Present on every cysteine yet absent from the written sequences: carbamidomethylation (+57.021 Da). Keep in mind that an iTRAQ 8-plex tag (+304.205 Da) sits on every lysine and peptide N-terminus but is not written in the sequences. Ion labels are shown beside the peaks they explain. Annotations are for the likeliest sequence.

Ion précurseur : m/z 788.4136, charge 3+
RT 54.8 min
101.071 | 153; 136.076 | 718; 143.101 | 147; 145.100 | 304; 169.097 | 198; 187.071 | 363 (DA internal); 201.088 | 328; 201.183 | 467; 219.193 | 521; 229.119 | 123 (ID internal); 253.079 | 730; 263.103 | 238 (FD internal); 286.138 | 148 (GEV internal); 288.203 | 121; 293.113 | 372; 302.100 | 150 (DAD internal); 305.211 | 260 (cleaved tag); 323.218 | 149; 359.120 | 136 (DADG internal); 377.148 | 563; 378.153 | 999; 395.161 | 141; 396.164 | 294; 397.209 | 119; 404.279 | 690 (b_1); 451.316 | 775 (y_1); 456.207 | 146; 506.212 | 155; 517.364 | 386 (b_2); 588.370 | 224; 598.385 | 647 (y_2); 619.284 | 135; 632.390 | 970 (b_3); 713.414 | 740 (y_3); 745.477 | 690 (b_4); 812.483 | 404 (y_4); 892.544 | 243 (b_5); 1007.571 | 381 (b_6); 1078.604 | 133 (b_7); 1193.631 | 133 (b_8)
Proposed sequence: VIDIFDADGN[Deamidated]GEVDFK
Chance of being right: 75%
Other contenders: VIDIFDADGNGEVDFK selected as M+1 (prob. 20%)
Deamidation and a 13C precursor both add about 1 Da.
Protein's organism: Penaeus vannamei

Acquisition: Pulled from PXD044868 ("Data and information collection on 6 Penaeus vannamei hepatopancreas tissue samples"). Sample organism: Penaeus vannamei. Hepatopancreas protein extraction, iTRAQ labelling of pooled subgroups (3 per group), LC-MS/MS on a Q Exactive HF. The sample: material: hepatopancreas; treatment: white spot syndrome virus infection; time: 12 h post infection. Proteins were digested with trypsin. Source instrument: Q Exactive HF.